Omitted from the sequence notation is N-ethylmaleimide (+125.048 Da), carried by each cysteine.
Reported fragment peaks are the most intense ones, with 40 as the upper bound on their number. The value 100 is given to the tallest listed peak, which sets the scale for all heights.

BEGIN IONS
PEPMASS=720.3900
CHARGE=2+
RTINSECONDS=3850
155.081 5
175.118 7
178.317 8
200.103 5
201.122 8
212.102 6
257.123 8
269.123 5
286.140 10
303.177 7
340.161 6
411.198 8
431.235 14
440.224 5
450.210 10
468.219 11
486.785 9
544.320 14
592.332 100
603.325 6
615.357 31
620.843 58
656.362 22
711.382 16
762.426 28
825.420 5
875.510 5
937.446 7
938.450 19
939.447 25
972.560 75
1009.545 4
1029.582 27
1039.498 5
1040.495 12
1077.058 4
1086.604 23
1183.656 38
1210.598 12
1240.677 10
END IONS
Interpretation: GAAGPGGPLFALQQR
Assignment confidence: high, 99%
Mods: none
Precursor error: -1.8 ppm
Intensity explained: 82%
Cleavages seen: 13 of 14
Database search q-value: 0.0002
Assigned peaks:
* 155.081 = GP internal
* 175.118 = y1
* 200.103 = b3
* 212.102 = GPG internal
* 257.123 = b4
* 269.123 = GPGG internal
* 303.177 = y2
* 411.198 = b6
* 431.235 = y3
* 440.224 = a7
* 450.210 = b7-18
* 468.219 = b7
* 486.785 = y8^2
* 544.320 = y4
* 592.332 = y11^2
* 615.357 = y5
* 620.843 = y12^2
* 656.362 = y13^2
* 711.382 = parent-18^2
* 762.426 = y6
* 825.420 = b10
* 875.510 = y7
* 972.560 = y8
* 1009.545 = b12
* 1029.582 = y9
* 1086.604 = y10
* 1183.656 = y11
* 1240.677 = y12

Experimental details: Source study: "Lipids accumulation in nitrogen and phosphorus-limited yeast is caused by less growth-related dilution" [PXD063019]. Species in the dataset: Yarrowia lipolytica and Rhodotorula toruloides. Conditions of this sample: strain: IFO0880; material: cells; method: label-free data-dependent acquisition, Orbitrap Fusion Lumos. enzyme=trypsin. Fragmentation was carried out by HCD.